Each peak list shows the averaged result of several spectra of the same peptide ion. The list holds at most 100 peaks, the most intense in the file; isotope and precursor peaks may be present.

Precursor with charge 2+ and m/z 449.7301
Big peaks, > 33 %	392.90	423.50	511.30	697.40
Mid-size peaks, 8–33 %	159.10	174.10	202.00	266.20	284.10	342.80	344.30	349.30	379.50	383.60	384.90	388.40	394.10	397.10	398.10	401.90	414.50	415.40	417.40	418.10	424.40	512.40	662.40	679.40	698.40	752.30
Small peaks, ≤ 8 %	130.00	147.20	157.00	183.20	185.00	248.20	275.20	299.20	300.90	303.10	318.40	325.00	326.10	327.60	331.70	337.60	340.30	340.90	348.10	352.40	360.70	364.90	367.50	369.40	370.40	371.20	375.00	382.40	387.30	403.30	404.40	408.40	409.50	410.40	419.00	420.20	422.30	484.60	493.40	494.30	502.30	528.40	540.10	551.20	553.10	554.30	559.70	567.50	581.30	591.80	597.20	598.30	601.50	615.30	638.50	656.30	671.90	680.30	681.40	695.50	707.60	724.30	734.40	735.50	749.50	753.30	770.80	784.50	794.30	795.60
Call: NSWNIHK
Est. probability: 0.99
Molecular formula: C40H59N13O11 | Bonds covered: 6 of 6 | Protein match: Methionine aminopeptidase 1 (fma1, O59730) | Organism: Schizosaccharomyces pombe
Peak identities: 147.20 (y_1), 159.10 (imm. W), 174.10 (a_2), 185.00 (b_2-NH3), 202.00 (b_2), 266.20 (y_2-H2O), 284.10 (y_2), 349.30 (y_5++), 371.20 (b_3-NH3), 392.90 (y_6++), 397.10 (y_3), 502.30 (b_4), 511.30 (y_4), 512.40 (y_4 isotope), 615.30 (b_5), 697.40 (y_5), 698.40 (y_5 isotope), 734.40 (b_6-H2O), 752.30 (b_6), 753.30 (b_6 isotope)

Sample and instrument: The sample originates from Schizosaccharomyces pombe. Fragment ions were generated by CID. Low-resolution MS/MS; allow 0.5 m/z on fragment masses.